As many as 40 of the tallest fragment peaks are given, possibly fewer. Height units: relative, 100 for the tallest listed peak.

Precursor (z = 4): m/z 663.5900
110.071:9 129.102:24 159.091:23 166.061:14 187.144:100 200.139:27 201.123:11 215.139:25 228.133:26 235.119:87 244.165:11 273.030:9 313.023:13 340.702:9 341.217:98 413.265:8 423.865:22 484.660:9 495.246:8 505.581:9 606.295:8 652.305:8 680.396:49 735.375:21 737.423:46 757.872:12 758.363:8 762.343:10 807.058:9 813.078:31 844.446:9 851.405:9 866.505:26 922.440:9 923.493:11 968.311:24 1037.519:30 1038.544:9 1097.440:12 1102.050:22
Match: TLPHPSHHGTPHTTINWGPLEPPK
Assignment confidence: 90%
Mods: none | Chemical formula: C121H179N35O33 | Mass error: -3.6 ppm | Share of listed intensity explained: 67% | Protein match: Rho guanine nucleotide exchange factor 7 (ARHGEF7, Q14155) | Location: 622-645 | Taxon: Homo sapiens | Order taken from the database: T1-L2, P3-H4, P5-G9, T10-N16, P19-E21, P23-K24
Identified fragments:
110.071 9 Imm-H
129.102 24 y1-H2O
159.091 23 Imm-W
166.061 14 ?
187.144 100 a2
200.139 27 internal IN-CO
201.123 11 ?
215.139 25 b2
228.133 26 internal IN
235.119 87 internal PH
244.165 11 y2
273.030 9 ?
313.023 13 ?
340.702 9 y6++
341.217 98 y3
413.265 8 ?
423.865 22 ?
484.660 9 ?
495.246 8 ?
505.581 9 ?
606.295 8 ?
652.305 8 ?
680.396 49 y6
735.375 21 ?
737.423 46 y7
757.872 12 ?
758.363 8 ?
762.343 10 ?
807.058 9 ?
813.078 31 y22+++
844.446 9 y15++
851.405 9 ?
866.505 26 ?
922.440 9 ?
923.493 11 y8
968.311 24 ?
1037.519 30 ?
1038.544 9 ?
1097.440 12 ?
1102.050 22 y20++

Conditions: The sample was prepared from Homo sapiens. Precursors were fragmented using HCD.